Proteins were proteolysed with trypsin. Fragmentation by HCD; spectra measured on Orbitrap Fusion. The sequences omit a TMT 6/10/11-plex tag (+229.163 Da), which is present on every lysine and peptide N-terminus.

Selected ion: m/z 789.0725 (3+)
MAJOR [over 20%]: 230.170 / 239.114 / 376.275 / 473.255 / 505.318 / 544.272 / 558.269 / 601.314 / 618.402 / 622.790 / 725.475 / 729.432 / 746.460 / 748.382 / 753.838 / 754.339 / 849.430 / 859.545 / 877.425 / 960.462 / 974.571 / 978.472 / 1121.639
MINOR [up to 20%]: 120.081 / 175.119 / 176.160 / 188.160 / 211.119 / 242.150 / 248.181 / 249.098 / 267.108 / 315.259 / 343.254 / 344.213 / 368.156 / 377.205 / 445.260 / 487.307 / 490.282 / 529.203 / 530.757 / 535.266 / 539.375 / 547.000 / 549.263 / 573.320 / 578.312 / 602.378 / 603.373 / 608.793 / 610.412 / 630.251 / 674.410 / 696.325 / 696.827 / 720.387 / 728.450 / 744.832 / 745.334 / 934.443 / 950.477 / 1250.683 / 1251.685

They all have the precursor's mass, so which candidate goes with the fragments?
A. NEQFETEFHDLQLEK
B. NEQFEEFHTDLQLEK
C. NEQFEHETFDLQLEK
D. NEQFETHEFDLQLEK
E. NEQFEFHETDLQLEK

D fits best. Match counts for b and y ions: 14 for A, 13 for B, 15 for C, 18 for D and 13 for E.

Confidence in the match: confident, 99%
Peak labels: 376.275 [y(1)], 505.318 [y(2)], 618.402 [y(3)], 746.460 [y(4)], 859.545 [y(5)], 974.571 [y(6)], 1121.639 [y(7)], 1250.683 [y(8)], 344.213 [b(1)], 473.255 [b(2)], 601.314 [b(3)], 748.382 [b(4)], 877.425 [b(5)], 978.472 [b(6)], 558.269 [b(7)^2], 622.790 [b(8)^2], 696.325 [b(9)^2], 753.838 [b(10)^2], 487.307 [y(2)-18], 728.450 [y(4)-18], 729.432 [y(4)-17], 960.462 [b(6)-18], 549.263 [b(7)-18^2], 744.832 [b(10)-18^2], 445.260 [a(2)], 573.320 [a(3)], 720.387 [a(4)], 849.430 [a(5)], 950.477 [a(6)], 211.119 [internal-TH-28], 239.114 [internal-TH], 242.150 [internal-LQ], 249.098 [internal-HE-18], 267.108 [internal-HE], 368.156 [internal-ETH], 529.203 [internal-HEFD], 120.081 [immonium F], 230.170 [intact tag], 696.827 [b(9)^2+i], 745.334 [b(10)-18^2+i], 754.339 [b(10)^2+i], 1251.685 [y(8)+i]